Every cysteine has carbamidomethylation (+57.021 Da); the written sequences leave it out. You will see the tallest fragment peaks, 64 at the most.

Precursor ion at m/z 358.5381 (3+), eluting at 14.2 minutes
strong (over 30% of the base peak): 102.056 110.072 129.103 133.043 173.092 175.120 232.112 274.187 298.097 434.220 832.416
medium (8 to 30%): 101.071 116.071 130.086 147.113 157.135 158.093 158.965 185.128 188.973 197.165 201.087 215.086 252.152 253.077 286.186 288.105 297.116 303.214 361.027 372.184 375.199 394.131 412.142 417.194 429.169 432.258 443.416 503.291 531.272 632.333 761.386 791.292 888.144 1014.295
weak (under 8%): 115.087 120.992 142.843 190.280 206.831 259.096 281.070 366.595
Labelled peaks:
y1 147.11
y2 303.21
y3 432.26
y4 503.29
y4++ 252.15
y5 632.33
y6 761.39
y7 832.42
y1-H2O 129.10
y1-NH3 130.09
y2-NH3 286.19
y6-H2O++ 372.18
E immonium 102.06
Top candidate: KLAEEAERK
ID confidence: very strong
Chemical formula: C45H80N14O16; Monoisotopic mass: 1072.5877 Da; Precursor mass error: +4.5 ppm

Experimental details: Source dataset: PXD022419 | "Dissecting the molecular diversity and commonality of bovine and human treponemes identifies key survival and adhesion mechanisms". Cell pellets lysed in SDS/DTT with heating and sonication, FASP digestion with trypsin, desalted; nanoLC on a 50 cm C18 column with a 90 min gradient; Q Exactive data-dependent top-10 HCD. Conditions of this sample: organism: Treponema sp. T19; material: cell pellet. Proteins were digested with trypsin. MS used: Q Exactive.